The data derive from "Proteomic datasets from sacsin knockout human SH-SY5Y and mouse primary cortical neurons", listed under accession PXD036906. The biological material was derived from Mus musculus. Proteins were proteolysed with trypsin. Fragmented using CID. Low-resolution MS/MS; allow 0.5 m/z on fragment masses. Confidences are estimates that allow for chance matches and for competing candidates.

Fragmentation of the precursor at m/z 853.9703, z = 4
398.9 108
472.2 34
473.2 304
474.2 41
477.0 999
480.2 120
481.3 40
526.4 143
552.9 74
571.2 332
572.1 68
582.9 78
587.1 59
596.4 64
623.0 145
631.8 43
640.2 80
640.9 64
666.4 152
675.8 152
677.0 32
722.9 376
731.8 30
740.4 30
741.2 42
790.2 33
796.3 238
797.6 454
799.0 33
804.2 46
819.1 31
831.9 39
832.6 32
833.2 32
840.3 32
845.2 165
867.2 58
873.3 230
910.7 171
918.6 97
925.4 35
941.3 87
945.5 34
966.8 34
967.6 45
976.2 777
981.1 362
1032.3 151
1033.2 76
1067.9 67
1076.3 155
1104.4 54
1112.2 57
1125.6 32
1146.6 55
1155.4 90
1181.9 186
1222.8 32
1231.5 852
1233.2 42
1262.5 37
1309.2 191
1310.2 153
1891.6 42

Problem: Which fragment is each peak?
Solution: y(2) +PK[+229.1629] at 473.2; y(5) +PLL at 796.3; y(5)^2+ at 398.9; y(6)^2+ +R at 477.0; y(7)^2+ +V at 526.4; y(8)^2+ +L at 582.9; y(11)^2+ +EAD at 740.4; y(14)^2+ +EIN at 918.6; y(15)^2+ +D at 976.2; y(17)^2+ +SI at 1076.3; y(19)^2+ +SA at 1155.4; y(25)^3+ at 981.1; b(2) +[+229.1629]-EI at 472.2; b(3) +V at 571.2; b(7) at 941.3; b(8) +Y at 1104.4; b(10) +SA at 1262.5; b(15)^2+ at 910.7; b(17)^2+ +NE at 1032.3; b(20)^2+ +ADL at 1181.9; b(21)^2+ +V at 1231.5; b(22)^2+ +R at 1309.2; y(10)^2+ or b(11)^2+ at 675.8; y(12)^2+ or b(5) at 797.6; y(2) M+1 at 474.2; b(3) M+1 at 572.1

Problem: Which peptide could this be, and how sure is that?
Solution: [+229.1629]-EIVPESGYSASIDEINEADLVRPLLPK[+229.1629]
Match probability: 99%

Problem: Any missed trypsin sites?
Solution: Zero missed sites.

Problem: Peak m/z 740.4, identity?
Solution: m/z 740.4 is due to y(11)^2+, that is, the last 11 residues (EADLVRPLLPK), charge 2+.